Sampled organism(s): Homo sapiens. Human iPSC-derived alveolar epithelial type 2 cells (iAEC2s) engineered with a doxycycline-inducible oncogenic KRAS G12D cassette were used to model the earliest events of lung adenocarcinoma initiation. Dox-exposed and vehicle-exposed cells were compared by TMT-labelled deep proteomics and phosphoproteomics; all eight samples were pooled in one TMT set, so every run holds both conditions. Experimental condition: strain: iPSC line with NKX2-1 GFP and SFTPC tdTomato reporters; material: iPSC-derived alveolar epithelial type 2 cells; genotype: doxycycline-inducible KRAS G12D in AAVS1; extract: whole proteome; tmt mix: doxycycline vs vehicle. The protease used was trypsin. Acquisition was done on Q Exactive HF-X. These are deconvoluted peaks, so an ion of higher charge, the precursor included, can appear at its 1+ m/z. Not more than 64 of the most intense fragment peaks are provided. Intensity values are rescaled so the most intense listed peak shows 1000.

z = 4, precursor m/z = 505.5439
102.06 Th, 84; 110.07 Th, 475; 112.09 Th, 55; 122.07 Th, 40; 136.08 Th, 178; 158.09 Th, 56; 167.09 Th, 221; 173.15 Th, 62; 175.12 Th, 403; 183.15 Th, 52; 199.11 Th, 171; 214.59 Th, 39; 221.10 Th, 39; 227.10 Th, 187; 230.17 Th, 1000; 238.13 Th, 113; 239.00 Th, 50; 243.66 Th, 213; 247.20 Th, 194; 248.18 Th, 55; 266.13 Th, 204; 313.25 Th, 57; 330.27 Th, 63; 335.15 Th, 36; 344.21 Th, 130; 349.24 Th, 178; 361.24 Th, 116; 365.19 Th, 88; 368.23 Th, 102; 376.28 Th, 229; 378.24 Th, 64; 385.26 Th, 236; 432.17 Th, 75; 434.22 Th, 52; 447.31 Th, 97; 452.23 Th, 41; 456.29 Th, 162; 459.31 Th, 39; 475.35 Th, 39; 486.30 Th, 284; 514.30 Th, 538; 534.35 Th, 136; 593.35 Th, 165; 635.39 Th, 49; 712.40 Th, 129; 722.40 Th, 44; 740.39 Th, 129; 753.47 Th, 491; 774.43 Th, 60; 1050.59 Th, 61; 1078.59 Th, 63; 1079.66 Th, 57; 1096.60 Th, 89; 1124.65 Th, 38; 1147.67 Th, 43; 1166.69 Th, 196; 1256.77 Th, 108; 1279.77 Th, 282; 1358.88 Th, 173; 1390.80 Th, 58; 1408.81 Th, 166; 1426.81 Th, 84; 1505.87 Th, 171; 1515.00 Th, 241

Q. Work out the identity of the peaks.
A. 175.12 [y1 +R]; 385.26 [y3 +PI]; 456.29 [y4 +A]; 593.35 [y5 +H]; 722.40 [y6 +E]; 1079.66 [y7 +K[+229.1629]]; 1166.69 [y8 +S]; 1279.77 [y9 +L]; 1408.81 [y10 +E]; 1505.87 [y11 +P]; 514.30 [b2 +[+229.1629]-FH]; 740.39 [b4 +PE]; 1426.81 [b8]; 158.09 [y1-NH3]; 368.23 [y3-NH3]; 1390.80 [y10-H2O]; 349.24 [a1]; 486.30 [a2]; 712.40 [a4]; 102.06 [E immonium]; 110.07 [H immonium]; 112.09 [R-NH3 immonium]; 230.17 [intact tag]

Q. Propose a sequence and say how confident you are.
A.
1. [+229.1629]-FHPELSK[+229.1629]EHAPIR | 0.99